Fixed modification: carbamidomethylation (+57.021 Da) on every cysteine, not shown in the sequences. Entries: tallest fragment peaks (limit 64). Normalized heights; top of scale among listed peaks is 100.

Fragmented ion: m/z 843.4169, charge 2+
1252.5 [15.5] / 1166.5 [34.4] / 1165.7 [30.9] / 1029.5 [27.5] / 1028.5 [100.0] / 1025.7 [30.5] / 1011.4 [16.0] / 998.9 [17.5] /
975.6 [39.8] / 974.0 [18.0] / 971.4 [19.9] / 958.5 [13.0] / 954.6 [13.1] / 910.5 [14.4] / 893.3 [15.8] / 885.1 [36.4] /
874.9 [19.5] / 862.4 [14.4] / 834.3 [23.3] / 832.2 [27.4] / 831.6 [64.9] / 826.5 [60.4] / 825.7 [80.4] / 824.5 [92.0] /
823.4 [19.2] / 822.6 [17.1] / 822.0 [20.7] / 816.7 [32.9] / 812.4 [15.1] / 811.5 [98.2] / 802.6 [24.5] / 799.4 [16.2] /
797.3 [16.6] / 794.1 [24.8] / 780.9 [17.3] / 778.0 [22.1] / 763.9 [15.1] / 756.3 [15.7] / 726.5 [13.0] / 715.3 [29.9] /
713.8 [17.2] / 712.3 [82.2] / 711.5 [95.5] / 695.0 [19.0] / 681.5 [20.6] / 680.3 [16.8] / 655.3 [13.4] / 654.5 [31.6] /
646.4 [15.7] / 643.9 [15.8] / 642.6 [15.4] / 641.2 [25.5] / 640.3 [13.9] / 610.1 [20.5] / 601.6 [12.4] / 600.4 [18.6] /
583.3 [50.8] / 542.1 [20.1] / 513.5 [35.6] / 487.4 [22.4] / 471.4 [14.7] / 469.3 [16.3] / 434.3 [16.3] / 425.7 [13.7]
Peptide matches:
  VYGNSHGFIGGYASTR (0.99)
Modified residues: none
Formula: C75H108N22O23
Calculated monoisotopic mass: 1684.7958 Da
Precursor error: +13.9 ppm
Cleavages seen: 6 of 15
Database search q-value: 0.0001
Measured neutral mass: 1684.819 Da
Residues the ladder does not order: Y2-S5, G7-F8, G11-R16
Assigned peaks:
* 654.5 = y6
* 711.5 = y7
* 824.5 = y8
* 1028.5 = y10
* 1165.7 = y11
* 794.1 = y15²⁺
* 975.6 = b9
* 640.3 = b6-H2O
* 958.5 = b9-NH3
* 434.3 = y4 or b4
* 1029.5 = y10+i

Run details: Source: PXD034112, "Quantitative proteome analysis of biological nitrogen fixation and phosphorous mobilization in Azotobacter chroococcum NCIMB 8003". Sample conditions: organism: Azotobacter chroococcum; strain: NCIMB 8003; material: cells. The protease here was trypsin. Fragmentation: CID; instrument: Orbitrap Fusion. Fragment m/z values are accurate only to about 0.5.